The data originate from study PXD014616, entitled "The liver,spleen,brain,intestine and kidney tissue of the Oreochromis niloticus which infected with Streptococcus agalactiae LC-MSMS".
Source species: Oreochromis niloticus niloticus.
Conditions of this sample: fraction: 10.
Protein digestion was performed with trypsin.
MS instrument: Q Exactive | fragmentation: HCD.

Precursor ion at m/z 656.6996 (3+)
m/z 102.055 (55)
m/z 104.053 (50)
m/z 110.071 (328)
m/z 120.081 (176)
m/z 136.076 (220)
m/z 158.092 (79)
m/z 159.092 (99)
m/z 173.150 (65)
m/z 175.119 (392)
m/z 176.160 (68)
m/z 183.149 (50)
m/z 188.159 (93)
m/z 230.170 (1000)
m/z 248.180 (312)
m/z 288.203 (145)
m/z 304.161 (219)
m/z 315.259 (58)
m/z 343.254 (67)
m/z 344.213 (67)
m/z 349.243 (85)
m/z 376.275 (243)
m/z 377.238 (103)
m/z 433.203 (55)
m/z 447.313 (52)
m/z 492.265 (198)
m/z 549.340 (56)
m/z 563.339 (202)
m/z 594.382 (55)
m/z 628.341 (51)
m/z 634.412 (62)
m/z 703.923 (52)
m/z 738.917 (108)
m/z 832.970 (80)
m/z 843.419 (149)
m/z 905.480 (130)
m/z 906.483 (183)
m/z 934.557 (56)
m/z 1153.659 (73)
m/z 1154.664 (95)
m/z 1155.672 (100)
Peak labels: 175.12 [y(1)+]; 304.16 [y(2)+]; 433.20 [y(3)+]; 843.42 [y(7)+]; 738.92 [y(10)++]; 377.24 [b(1)+]; 492.27 [b(2)+]; 563.34 [b(5)++]; 703.92 [b(8)++]; 832.97 [b(10)++]; 158.09 [y(1)-NH3+]; 349.24 [a(1)+]; 634.41 [internal-YLK[+229.1629]]; 102.06 [imm. E]; 120.08 [imm. F]; 136.08 [imm. Y]; 230.17 [whole tag]
Candidate peptides:
1. [+229.1629]-FDYLK[+229.1629]PIAEEER - confident, 99%
Modified residues: a TMT 6/10/11-plex tag on the N-terminus and a TMT 6/10/11-plex tag on K5 | Elemental formula: C85[13C]8H144N18[15N]2O26 | Precursor mass error: -0.0 ppm | Order not fixed by the main ion series: Y3-K5, P6-A8